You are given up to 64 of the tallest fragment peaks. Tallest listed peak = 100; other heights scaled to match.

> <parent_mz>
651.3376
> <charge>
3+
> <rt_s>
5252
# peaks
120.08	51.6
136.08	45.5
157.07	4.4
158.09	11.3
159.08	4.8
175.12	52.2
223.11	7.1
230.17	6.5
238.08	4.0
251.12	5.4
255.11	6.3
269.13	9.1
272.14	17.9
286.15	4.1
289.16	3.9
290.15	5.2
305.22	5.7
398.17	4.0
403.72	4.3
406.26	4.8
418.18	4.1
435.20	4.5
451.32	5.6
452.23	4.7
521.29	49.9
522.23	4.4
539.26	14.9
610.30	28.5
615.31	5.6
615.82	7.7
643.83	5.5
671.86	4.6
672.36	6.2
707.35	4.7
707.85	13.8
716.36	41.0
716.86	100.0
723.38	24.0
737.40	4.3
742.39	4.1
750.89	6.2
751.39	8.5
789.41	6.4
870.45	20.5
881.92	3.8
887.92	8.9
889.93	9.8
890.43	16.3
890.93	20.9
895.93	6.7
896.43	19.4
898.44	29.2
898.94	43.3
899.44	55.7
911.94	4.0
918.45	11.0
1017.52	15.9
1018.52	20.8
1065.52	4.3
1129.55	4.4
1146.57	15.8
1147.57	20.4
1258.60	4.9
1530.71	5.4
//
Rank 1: (+304.21)-TDEREFFLASYNR
Confidence: near certain, 99%
Elemental formula: C81[13C]7H131N21[15N]2O27 | Calculated mass: 1950.9760 Da | Intensity explained: 55% | Protein: Tubulin--tyrosine ligase (Ttl, P38585) | Order taken from the database: E3-R4
Ions assigned: 120.08 [immonium F]; 136.08 [immonium Y]; 158.09 [y1-NH3]; 159.08 [int. AS]; 175.12 [y1]; 272.14 [y2-NH3]; 286.15 [int. ER]; 289.16 [y2]; 305.22 [cleaved tag]; 403.72 [b4++]; 406.26 [b1]; 435.20 [y3-NH3]; 452.23 [y3]; 521.29 [b2]; 522.23 [y4-NH3]; 539.26 [y4]; 610.30 [y5]; 615.31 [b7++]; 615.82 [b7++ isotope]; 671.86 [b8++]; 672.36 [b8++ isotope]; 707.35 [y11-H2O++]; 707.85 [y11-NH3++]; 716.36 [y11++]; 723.38 [y6]; 750.89 [b10++]; 751.39 [b10++ isotope]; 789.41 [b4-NH3]; 870.45 [y7]; 918.45 [b5-NH3]; 1017.52 [y8]; 1065.52 [b6-NH3]; 1146.57 [y9]; 1147.57 [y9 isotope]

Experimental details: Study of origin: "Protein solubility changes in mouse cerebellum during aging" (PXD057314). Species: Mus musculus. Sample conditions: run type: fraction series; material: cerebellum; fraction: 64. The digestion used trypsin. The instrument was Orbitrap Exploris 480, and the fragmentation method was HCD.